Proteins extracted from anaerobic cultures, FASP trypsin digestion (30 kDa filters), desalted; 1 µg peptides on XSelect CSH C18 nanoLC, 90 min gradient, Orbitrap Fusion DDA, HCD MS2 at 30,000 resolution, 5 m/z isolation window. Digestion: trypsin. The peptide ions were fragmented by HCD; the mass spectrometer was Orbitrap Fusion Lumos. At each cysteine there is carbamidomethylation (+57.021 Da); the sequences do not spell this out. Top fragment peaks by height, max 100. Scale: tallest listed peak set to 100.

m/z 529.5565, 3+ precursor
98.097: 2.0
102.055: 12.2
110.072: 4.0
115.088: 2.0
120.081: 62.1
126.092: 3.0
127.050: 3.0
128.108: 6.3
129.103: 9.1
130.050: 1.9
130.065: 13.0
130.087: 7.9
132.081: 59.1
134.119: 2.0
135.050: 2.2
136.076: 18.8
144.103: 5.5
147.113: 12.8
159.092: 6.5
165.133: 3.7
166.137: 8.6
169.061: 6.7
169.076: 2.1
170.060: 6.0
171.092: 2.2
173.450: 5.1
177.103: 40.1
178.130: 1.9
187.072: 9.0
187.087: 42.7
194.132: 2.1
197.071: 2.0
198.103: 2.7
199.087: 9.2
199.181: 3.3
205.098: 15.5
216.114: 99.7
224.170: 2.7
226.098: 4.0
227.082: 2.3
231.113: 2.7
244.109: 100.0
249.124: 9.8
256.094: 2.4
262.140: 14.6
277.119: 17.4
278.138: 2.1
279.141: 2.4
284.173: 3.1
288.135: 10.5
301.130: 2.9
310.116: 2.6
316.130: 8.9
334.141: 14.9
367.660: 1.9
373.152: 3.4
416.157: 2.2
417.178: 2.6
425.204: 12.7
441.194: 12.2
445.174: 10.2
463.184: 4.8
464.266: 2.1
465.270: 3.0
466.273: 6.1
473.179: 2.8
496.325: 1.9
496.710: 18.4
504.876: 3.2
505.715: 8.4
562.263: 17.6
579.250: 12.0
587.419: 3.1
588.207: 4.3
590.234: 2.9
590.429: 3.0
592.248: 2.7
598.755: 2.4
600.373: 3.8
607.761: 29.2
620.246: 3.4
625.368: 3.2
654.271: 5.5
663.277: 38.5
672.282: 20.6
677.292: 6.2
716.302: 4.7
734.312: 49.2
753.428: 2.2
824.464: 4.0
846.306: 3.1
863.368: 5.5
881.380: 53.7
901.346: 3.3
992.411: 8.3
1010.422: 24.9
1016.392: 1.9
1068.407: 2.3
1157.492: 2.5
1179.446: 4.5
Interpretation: GWEGFEFGDHYDK (near certain)
Modified residues: none
Calculated monoisotopic mass: 1585.6474 Da
Mass error: +0.2 ppm
Matched intensity: 71%
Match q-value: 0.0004
Measured neutral mass: 1585.648 Da
Labelled peaks: y1 (147.113), y2 (262.140), y3 (425.204), y4 (562.263), y5 (677.292), y6 (734.312), y6++ (367.660), y7 (881.380), y7++ (441.194), y8 (1010.422), y8++ (505.715), y9 (1157.492), y9++ (579.250), y10++ (607.761), y11++ (672.282), b2 (244.109), b3 (373.152), y1-H2O (129.103), y1-NH3 (130.087), y6-H2O (716.302), y7-H2O (863.368), y8-H2O (992.411), y8-H2O++ (496.710), y10-H2O++ (598.755), b2-H2O (226.098), a2 (216.114), internal EG-H2O (169.061), internal GF-CO (177.103), internal EG (187.072), internal GF (205.098), internal FE-CO (249.124), internal FE (277.119), internal WE-CO (288.135), internal HY (301.130), internal GDH (310.116), internal WE (316.130), internal EGF (334.141), internal DHY (416.157), internal EGFE (463.184), internal GDHY (473.179), immonium E (102.055), immonium H (110.072), immonium F (120.081), immonium Y (136.076), immonium W (159.092)